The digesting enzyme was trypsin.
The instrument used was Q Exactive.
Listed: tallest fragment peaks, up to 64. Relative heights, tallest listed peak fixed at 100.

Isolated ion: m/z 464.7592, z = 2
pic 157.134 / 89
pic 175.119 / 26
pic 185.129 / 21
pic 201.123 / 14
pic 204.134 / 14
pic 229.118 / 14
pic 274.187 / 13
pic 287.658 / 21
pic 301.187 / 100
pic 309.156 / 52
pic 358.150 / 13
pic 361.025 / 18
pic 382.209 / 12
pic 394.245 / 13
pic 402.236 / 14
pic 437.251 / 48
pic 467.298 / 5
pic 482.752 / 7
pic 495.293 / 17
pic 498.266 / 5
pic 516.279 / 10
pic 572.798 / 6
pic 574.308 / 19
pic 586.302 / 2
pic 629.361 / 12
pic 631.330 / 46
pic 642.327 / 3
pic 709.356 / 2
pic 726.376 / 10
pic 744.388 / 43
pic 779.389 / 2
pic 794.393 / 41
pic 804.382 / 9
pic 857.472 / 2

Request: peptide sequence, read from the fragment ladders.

The 2+ precursor ion, m/z 464.7592, has neutral mass 927.504 Da.

From the C-terminus, the y series, with water plus one proton (19.018) as its origin:
y2 204.134: +185.116 = a gap, perhaps G + K
y3 301.187: +97.053 = P
y4 402.236: +101.049 = T
y5 516.279: +114.043 = N
y6 629.361: +113.082 = L/I
y7 744.388: +115.027 = D
y8 857.472: +113.084 = L/I
Remaining mass between the last y ion and MH+: 71.04 = A

From these steps alone: ALDLNTP[185.116 Da]. Any L could be I.

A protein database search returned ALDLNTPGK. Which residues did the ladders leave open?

185.116: GK, 185.116 by calculation
Peptide mass: 927.503 Da (calculated).

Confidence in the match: 0.99
Annotated peaks: 157.134 (a2) | 185.129 (b2) | 201.123 (int LD-CO) | 204.134 (y2) | 229.118 (int LD) | 301.187 (y3) | 402.236 (y4) | 498.266 (y5-H2O) | 516.279 (y5) | 629.361 (y6) | 726.376 (y7-H2O) | 744.388 (y7) | 857.472 (y8)